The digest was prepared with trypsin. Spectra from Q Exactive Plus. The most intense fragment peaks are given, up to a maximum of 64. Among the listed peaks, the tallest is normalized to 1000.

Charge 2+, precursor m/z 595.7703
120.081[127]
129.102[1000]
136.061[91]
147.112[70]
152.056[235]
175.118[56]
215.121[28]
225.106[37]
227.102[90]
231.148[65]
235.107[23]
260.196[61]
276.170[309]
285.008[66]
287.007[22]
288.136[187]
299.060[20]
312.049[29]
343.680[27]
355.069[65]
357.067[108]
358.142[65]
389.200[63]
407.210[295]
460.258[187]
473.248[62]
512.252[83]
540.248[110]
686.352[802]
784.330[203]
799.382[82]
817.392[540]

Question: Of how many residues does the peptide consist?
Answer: It has 9 residues.

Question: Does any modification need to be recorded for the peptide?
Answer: Yes. Present: phosphorylation on S7.

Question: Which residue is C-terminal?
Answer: Lysine, symbol K.

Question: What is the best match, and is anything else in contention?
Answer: FKMPEMS(ph)IK
Confidence in the match: firm

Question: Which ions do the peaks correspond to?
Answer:
147.112 → y(1)
260.196 → y(2)
784.330 → y(6)
276.170 → b(2)
407.210 → b(3)
129.102 → y(1)-H2O
460.258 → y(4)-H3PO4
686.352 → y(6)-H3PO4
343.680 → y(6)-H3PO4²⁺
817.392 → y(7)-H3PO4
473.248 → y(8)-H3PO4²⁺
389.200 → b(3)-H2O
227.102 → internal PE
358.142 → internal MPE
120.081 → imm F

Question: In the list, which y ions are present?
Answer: y1, y2 and y6.